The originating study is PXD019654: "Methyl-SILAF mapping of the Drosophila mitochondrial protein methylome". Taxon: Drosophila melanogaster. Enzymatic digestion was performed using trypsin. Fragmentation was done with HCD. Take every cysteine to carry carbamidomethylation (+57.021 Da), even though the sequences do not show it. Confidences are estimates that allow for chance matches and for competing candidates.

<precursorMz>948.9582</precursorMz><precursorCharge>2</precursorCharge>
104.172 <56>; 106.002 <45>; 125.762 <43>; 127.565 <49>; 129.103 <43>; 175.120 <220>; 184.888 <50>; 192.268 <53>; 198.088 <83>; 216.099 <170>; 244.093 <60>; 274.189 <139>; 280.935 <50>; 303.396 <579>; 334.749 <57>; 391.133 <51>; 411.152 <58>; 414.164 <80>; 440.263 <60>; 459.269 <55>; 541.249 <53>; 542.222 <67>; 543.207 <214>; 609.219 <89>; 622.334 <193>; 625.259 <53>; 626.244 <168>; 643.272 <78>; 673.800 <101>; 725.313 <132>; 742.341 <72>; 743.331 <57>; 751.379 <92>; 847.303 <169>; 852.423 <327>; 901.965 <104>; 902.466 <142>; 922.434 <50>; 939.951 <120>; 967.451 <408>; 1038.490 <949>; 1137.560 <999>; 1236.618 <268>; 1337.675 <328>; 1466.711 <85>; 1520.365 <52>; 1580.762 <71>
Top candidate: QSTNETVVADTEYGQVR [99%]
PTMs: none; Calculated mass: 1895.8861 Da; Mass error: +8.3 ppm; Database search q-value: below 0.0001; Organism: Drosophila melanogaster; Residues whose order the peaks leave open: Q1-S2, G14-Q15
Peak labels: y10 at 1137.560, y9 at 1038.490, y8 at 967.451, y12 at 1337.675, y7 at 852.423, y11 at 1236.618, y1 at 175.120, b5-NH3 at 543.207, y5 at 622.334, b2 at 216.099, y2 at 274.189, precursor-H2O^2 at 939.951, y6 at 751.379, y13 at 1466.711, b2-H2O at 198.088, b4-NH3 at 414.164, b6-H2O at 643.272, b7-H2O at 742.341, y14 at 1580.762, b5-H2O at 542.222, int(NE) at 244.093, y4 at 459.269